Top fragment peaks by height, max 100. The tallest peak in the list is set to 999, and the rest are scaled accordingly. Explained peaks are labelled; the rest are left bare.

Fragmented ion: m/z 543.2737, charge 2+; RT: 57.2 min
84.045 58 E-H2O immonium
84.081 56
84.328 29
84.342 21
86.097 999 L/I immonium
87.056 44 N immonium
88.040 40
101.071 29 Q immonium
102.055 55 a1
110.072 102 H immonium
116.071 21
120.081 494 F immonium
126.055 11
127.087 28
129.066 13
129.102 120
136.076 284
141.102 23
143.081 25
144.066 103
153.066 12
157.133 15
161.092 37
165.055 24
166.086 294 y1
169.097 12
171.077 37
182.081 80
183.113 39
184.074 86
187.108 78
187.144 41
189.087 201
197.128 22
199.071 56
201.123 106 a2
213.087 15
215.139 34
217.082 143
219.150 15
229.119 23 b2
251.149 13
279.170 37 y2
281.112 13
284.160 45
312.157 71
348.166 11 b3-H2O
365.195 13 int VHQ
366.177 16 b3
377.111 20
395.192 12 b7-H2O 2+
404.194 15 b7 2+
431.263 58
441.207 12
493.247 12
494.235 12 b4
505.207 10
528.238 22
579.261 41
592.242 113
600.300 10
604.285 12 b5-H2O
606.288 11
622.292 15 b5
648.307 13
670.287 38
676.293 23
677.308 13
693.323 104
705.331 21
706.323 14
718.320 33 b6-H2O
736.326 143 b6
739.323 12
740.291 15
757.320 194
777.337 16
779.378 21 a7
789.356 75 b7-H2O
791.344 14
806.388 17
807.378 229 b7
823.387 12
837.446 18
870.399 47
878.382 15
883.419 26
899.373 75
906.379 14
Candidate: EVHQQNALF, 99%
Modifications: none
Formula: C48H72N14O15
Theoretical neutral mass: 1084.5302 Da
Precursor mass error: +2.5 ppm
Intensity explained: 50%
Bond coverage: 7 of 8
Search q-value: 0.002
From protein: Protein strawberry notch homolog 1 (SBNO1, A3KN83)
Observed mass: 1084.533 Da
Residues the ladder does not order: E1-V2

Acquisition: Species sampled: Homo sapiens. Sample conditions: extract: MHC class I immunoprecipitated peptides. A protease was not used on the sample before the peptides were measured. The mass spectrometer used for acquisition was orbitrap.